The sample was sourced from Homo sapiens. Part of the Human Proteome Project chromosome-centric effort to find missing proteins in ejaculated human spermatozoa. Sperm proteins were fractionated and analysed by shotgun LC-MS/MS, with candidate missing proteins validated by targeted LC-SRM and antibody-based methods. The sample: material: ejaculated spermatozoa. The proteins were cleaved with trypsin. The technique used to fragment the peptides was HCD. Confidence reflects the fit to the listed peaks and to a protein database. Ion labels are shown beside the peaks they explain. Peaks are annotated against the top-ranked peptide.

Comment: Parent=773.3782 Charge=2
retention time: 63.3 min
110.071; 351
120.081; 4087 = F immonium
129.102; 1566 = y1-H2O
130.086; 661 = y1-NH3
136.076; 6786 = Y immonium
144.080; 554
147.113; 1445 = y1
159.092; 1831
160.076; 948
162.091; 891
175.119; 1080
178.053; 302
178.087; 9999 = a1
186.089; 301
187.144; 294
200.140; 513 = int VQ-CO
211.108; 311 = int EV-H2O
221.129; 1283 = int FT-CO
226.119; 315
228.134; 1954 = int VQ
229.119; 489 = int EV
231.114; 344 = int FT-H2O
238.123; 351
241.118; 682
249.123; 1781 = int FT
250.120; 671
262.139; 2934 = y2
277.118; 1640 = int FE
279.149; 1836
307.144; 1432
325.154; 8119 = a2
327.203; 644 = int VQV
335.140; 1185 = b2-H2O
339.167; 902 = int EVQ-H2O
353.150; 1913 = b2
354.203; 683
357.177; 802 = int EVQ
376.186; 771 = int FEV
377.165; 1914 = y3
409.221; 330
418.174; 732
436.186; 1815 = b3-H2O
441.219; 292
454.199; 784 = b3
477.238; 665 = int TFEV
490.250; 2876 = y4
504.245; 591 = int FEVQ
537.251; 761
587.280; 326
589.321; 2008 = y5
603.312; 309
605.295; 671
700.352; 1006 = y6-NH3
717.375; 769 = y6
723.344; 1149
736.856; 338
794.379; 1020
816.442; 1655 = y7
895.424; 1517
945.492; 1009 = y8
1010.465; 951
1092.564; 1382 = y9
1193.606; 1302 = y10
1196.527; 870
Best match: (+42.01)-YFTFEVQVLDDK
Confidence: 99%
Calculated monoisotopic mass: 1544.7399 Da
Mass error: +1.3 ppm
Share of listed intensity explained: 76%
Bonds covered: 10 of 11
Protein: Cilia- and flagella-associated protein 20 (CFAP20, Q9Y6A4)
Species: Homo sapiens
Order not fixed by the main ion series: Y1-F2